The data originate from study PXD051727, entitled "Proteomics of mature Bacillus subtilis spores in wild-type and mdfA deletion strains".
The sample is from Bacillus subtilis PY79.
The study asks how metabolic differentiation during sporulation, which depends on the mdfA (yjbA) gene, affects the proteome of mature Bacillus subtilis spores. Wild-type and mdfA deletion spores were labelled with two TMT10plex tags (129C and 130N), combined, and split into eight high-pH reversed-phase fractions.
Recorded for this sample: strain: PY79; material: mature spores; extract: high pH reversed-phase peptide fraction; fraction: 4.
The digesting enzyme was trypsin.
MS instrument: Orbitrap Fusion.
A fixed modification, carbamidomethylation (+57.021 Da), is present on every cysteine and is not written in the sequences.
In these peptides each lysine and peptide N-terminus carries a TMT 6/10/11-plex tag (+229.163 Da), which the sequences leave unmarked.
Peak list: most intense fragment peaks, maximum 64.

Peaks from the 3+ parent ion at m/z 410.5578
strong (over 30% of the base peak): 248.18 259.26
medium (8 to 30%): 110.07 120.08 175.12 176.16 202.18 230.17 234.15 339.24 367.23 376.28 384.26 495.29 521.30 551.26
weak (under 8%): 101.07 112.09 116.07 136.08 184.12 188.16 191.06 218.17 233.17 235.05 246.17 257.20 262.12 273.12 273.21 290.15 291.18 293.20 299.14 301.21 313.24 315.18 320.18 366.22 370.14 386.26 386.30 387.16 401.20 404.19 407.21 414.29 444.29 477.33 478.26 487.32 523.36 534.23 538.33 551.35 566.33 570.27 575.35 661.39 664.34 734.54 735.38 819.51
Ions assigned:
imm Q	101.07
imm H	110.07
imm R-NH3	112.09
imm F	120.08
y1	175.12
b1++	184.12
tag ion	230.17
y2-NH3	273.12
y2	290.15
a1	339.24
b1	367.23
y3-NH3	387.16
y3	404.19
b2-NH3	478.26
b2	495.29
y4-NH3	534.23
a3	538.33
y4	551.26
b3	566.33
y5	664.34
y6	735.38
Proposed peptides:
1. HQALFNDR, 99%
Modified residues: only the fixed ones
Share of listed intensity explained: 37%
Bond coverage: 7 of 7
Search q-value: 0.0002
Order not fixed by the main ion series: none